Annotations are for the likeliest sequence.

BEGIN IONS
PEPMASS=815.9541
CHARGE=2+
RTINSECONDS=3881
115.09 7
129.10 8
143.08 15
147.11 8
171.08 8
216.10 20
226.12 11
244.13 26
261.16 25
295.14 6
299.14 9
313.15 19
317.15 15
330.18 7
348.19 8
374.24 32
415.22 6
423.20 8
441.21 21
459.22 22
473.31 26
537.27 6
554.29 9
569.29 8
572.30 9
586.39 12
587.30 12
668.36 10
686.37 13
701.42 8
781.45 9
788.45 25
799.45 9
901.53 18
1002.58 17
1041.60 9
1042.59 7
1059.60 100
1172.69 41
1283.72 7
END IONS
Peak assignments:
y1	147.11
y2	261.16
y3	374.24
y4	473.31
y5	586.39
y6	701.42
y7	788.45
y8	901.53
y9	1002.58
y10	1059.60
y11	1172.69
b2	143.08
b3	244.13
b5	459.22
b6	572.30
y1-H2O	129.10
y10-H2O	1041.60
y10-NH3	1042.59
y12-NH3	1283.72
b3-H2O	226.12
b4-H2O	313.15
b5-H2O	441.21
b6-H2O	554.29
a2	115.09
internal-SQ	216.10
internal-TSQ-H2O	299.14
internal-TSQ	317.15
internal-SDIV	415.22
Best hit: AATSQIGTLSDIVLNK
Confidence: 99%
Modified residues: none
Formula: C70H123N19O25
Monoisotopic mass: 1629.8938 Da
Precursor error: -0.1 ppm
Matched intensity: 84%
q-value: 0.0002
Peptide ends: one end was not made by the enzyme
Order taken from the database: S4-Q5

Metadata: The protease here was trypsin. Spectra from Orbitrap Exploris 480, fragmentation method HCD.